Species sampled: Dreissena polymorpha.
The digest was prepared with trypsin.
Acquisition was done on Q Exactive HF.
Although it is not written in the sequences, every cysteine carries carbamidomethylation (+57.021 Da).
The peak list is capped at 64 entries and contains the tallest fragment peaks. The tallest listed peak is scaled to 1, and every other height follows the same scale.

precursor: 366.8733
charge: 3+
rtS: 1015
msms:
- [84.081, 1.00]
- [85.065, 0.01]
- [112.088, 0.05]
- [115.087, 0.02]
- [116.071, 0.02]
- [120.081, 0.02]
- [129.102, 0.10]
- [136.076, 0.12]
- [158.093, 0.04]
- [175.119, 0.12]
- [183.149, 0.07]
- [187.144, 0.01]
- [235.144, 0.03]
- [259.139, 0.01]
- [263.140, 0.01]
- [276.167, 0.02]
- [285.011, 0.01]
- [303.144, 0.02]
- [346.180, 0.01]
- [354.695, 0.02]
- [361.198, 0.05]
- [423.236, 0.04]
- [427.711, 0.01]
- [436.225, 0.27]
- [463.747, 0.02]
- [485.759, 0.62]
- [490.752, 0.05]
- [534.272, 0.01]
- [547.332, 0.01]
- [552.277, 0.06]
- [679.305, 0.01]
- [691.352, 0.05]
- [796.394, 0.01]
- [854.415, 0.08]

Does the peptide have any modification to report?
No, none to report.

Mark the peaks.
175.119 [y1], 276.167 [y2], 423.236 [y3], 552.277 [y4], 354.695 [y5(2+)], 436.225 [y6(2+)], 485.759 [y7(2+)], 547.332 [b4], 158.093 [y1-NH3], 259.139 [y2-NH3], 534.272 [y4-H2O], 691.352 [y5-NH3], 346.180 [y5-NH3(2+)], 854.415 [y6-NH3], 427.711 [y6-NH3(2+)], 361.198 [p-NH3(3+)], 235.144 [internal VY-CO], 263.140 [internal VY], 84.081 [imm. K-NH3], 112.088 [imm. R-NH3], 120.081 [imm. F], 136.076 [imm. Y]

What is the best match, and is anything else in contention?
KVYREFTR, 99%

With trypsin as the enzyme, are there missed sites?
2, C-terminal to K1 and R4.

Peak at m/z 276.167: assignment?
The ion at m/z 276.167 is y2, corresponding to the last 2 residues (TR), charge 1+.